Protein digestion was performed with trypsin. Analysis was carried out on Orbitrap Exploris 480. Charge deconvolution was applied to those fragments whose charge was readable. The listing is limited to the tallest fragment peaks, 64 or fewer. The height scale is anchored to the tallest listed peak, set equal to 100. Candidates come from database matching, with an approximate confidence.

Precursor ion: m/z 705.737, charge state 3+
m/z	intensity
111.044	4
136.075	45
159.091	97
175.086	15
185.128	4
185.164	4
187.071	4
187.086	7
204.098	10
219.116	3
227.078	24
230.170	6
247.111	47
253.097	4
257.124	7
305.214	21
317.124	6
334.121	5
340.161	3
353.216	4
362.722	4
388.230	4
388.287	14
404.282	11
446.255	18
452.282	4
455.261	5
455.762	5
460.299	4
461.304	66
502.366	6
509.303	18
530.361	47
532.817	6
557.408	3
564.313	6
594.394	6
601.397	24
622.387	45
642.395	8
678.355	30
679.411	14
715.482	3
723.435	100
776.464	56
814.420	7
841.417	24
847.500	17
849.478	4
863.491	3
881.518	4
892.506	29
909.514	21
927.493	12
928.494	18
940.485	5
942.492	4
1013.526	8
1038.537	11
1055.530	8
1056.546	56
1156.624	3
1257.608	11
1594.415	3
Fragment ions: 247.111 is y(2) +PM, 679.411 is y(3) +K[+304.2071], 776.464 is y(4) +P, 847.500 is y(5) +A, 452.282 is b(1) +[+304.2071]-F, 509.303 is b(2) +G, 601.397 is APK[+304.2071] internal, 159.091 is W immonium, 305.214 is tag ion
Potential peptides:
* [+304.2071]-FGVMWMVIAPK[+304.2071]PM [90%]
PTMs: a TMTpro tag on the N-terminus and a TMTpro tag on K11; Formula: C88[13C]14H161N17[15N]4O20S3; Bond coverage: 6 of 12; Residues whose order the peaks leave open: V3-I8, P12-M13